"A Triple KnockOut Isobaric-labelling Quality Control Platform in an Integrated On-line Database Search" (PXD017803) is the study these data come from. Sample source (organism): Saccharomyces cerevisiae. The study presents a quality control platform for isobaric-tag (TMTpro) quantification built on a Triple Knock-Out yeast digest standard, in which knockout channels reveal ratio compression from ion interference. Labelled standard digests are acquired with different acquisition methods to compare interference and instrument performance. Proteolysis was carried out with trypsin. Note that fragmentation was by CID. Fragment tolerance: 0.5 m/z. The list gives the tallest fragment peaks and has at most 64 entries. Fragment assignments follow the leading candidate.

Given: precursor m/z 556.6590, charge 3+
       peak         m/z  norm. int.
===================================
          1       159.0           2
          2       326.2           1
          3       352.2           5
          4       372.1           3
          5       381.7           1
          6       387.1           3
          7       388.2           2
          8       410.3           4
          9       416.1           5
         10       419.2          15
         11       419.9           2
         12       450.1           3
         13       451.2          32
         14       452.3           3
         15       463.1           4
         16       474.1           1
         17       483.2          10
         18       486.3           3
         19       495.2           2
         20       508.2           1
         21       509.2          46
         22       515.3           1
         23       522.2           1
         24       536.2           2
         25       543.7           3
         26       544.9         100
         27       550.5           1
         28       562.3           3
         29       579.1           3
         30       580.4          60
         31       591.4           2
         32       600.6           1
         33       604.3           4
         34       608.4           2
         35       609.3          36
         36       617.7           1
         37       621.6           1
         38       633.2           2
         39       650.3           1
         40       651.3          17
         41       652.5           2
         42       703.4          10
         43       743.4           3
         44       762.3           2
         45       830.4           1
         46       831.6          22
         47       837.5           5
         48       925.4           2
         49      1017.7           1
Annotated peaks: 451.2 y1+ +K[iTRAQ8plex] | 580.4 y2+ +E | 651.3 y3+ +A | 837.5 y4+ +W | 419.2 y4++ | 483.2 y5++ +Q | 604.3 b3+ +[iTRAQ8plex]-DLA | 703.4 b4+ +V | 352.2 b4++ | 831.6 b5+ +Q | 416.1 b5++ | 509.2 b6++ +W | 544.9 b7++ +A | 609.3 b8++ +E | 562.3 y2-H2O+ | 410.3 y4-H2O++ | 159.0 imm. W | 452.3 y1+ iso1 | 652.5 y3+ iso1
Call: [iTRAQ8plex]-DLAVQWAEK[iTRAQ8plex], probability 0.99
PTMs: an iTRAQ 8-plex tag on the N-terminus and an iTRAQ 8-plex tag on K9 | Source protein: Arginine--tRNA ligase, cytoplasmic (YDR341C, Q05506) | Position in protein: 85-93 | Species: Saccharomyces cerevisiae | Neutral mass: 1666.955 Da